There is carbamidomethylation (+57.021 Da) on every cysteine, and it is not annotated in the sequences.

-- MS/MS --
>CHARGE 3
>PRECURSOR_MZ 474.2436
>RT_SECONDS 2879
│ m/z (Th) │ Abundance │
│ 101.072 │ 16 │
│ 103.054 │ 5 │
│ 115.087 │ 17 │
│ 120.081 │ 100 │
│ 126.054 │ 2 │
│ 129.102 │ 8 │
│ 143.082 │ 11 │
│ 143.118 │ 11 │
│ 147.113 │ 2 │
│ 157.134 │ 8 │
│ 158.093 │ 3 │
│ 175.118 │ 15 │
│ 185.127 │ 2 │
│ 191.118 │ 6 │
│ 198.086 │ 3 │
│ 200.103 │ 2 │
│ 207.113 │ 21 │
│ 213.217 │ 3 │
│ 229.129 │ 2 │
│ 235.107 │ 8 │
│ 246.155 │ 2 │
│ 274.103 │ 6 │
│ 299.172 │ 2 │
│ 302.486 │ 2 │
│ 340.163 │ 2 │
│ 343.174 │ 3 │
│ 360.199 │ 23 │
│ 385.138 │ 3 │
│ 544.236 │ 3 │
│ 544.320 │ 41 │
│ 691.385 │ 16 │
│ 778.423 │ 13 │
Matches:
  AAQSEGVSFALNAR - very strong, 99%
Mods: none
Elemental formula: C60H97N19O21
Theoretical neutral mass: 1419.7106 Da
Error: -1.2 ppm
Cleavages seen: 8 of 13
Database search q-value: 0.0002
Residues the ladder does not order: Q3-G6, A10-L11
Interpreted peaks:
175.118: y1
246.155: y2
360.199: y3
544.320: y5
691.385: y6
778.423: y7
143.082: b2
544.236: b6
158.093: y1-NH3
229.129: y2-NH3
343.174: y3-NH3
340.163: b4-H2O
115.087: a2
157.134: int. AL-CO
185.127: int. AL
200.103: int. AQ
207.113: int. SF-CO
235.107: int. SF
274.103: int. SEG
299.172: int. ALN
101.072: Q immonium
120.081: F immonium

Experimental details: The sample originates from Microbacterium sp. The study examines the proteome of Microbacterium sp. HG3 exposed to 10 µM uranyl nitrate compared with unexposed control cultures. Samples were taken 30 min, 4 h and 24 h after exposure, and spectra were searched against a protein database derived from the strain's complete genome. Conditions of this sample: strain: HG3. The digesting enzyme was trypsin. Tandem mass spectra were obtained on Q Exactive HF.